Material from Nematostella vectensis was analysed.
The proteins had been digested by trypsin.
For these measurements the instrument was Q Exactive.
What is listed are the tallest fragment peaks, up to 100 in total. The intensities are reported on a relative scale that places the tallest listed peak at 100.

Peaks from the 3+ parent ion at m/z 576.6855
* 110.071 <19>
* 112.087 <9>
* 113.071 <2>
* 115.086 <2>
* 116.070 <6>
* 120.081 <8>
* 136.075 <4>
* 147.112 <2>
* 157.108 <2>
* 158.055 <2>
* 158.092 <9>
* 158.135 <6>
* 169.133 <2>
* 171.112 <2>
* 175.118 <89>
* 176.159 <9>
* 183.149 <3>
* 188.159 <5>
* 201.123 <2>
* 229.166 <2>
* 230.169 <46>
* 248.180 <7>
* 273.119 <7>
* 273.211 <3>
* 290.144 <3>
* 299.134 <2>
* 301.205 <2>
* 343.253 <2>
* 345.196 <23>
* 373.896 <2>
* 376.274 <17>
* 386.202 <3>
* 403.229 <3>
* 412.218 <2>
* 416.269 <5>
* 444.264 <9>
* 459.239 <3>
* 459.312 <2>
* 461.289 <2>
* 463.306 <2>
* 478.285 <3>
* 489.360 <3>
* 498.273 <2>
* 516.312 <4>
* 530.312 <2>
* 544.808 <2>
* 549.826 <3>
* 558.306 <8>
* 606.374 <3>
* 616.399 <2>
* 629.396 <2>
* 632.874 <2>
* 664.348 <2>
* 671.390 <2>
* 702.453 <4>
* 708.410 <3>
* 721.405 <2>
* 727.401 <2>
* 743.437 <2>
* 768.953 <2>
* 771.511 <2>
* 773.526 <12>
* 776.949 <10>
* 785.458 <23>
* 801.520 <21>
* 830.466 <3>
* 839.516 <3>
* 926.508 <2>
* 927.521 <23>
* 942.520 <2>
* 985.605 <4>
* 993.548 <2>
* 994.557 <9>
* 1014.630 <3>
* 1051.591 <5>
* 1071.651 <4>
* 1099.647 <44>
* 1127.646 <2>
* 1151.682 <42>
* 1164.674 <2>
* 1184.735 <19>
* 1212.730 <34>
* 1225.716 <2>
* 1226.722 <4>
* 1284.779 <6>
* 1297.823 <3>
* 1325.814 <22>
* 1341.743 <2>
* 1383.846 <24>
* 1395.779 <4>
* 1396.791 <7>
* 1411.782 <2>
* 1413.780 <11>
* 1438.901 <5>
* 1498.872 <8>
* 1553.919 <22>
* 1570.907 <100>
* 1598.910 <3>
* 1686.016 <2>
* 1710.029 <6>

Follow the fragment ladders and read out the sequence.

A neutral mass of 1727.035 Da follows from the precursor at m/z 576.6855 with charge 3+.

y-ion series, C-terminus onward, starting at 19.018 (water plus a proton):
y1 175.118: +156.100 = R
y2 290.144: +115.026 = D
y3 403.229: +113.085 = L/I
y4 516.312: +113.083 = L/I
y5 629.396: +113.084 = L/I
y6 743.437: +114.041 = N
y7 830.466: +87.029 = S
y8 927.521: +97.055 = P
y9 1284.779: +357.258 = K(+229.16)
y10 1383.846: +99.067 = V
The gap from the last y ion to the whole peptide (MH+) is 344.20, which corresponds to D with the terminal +229.16

b series, N-terminal residue first, counted from a proton (1.007):
b1 345.196: +344.189 = D with the terminal +229.16
b2 444.264: +99.068 = V
b3 801.520: +357.256 = K(+229.16)
b5 985.605: +184.085 = possibly P + S
b6 1099.647: +114.042 = N
b7 1212.730: +113.083 = L/I
b8 1325.814: +113.084 = L/I
b9 1438.901: +113.087 = L/I
b10 1553.919: +115.018 = D
MH+ - H2O - last b ion: 156.11 = R

It matches [+229.1629]-DVK[+229.1629]PSNILLDR, which is 1727.035 Da by calculation. Note that the steps do not separate L from I.

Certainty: very strong
Peak labels: 175.118: y1 | 290.144: y2 | 403.229: y3 | 516.312: y4 | 629.396: y5 | 743.437: y6 | 830.466: y7 | 927.521: y8 | 1284.779: y9 | 1383.846: y10 | 345.196: b1 | 444.264: b2 | 801.520: b3 | 985.605: b5 | 1099.647: b6 | 1212.730: b7 | 1325.814: b8 | 1438.901: b9 | 1553.919: b10 | 157.108: y1-H2O | 158.092: y1-NH3 | 273.119: y2-NH3 | 386.202: y3-NH3 | 768.953: b10-NH3++ | 416.269: a2 | 773.526: a3 | 1071.651: a6 | 1184.735: a7 | 1297.823: a8 | 299.134: internal-PSN | 412.218: internal-PSNI | 112.087: Imm-R-NH3 | 230.169: whole tag